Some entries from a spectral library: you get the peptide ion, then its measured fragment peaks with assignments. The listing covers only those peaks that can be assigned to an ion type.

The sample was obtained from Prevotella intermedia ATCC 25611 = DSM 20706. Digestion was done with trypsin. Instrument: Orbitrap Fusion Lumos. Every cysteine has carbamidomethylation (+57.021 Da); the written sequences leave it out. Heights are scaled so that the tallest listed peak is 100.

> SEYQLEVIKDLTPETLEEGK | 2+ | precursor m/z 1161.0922
129.102 / 16 [y1-H2O+]
136.075 / 25 [immonium Y]
147.113 / 9 [y1+]
204.134 / 27 [y2+]
217.082 / 30 [b2+]
227.103 / 10 [int PE]
292.129 / 48 [int YQ]
310.139 / 10 [int TPE-H2O]
315.166 / 22 [y3-H2O+]
328.150 / 13 [int TPE]
333.177 / 21 [y3+]
380.145 / 19 [b3+]
444.209 / 11 [y4-H2O+]
462.219 / 25 [y4+]
508.204 / 33 [b4+]
534.255 / 11 [int EYQL]
570.277 / 9 [int PETLE]
575.303 / 18 [y5+]
621.288 / 22 [b5+]
676.351 / 22 [y6+]
699.321 / 11 [int PETLEE]
732.320 / 13 [b6-H2O+]
750.331 / 34 [b6+]
849.398 / 26 [b7+]
884.435 / 12 [y8-H2O+]
902.446 / 100 [y8+]
1003.494 / 20 [y9+]
1116.579 / 21 [y10+]
1205.604 / 16 [b10+]
1231.604 / 28 [y11+]
1318.689 / 13 [b11+]
1359.696 / 50 [y12+]
1419.731 / 18 [b12+]
1472.782 / 34 [y13+]
1571.848 / 19 [y14+]
1700.891 / 16 [y15+]
1813.984 / 9 [y16+]
Posterior probability: 99%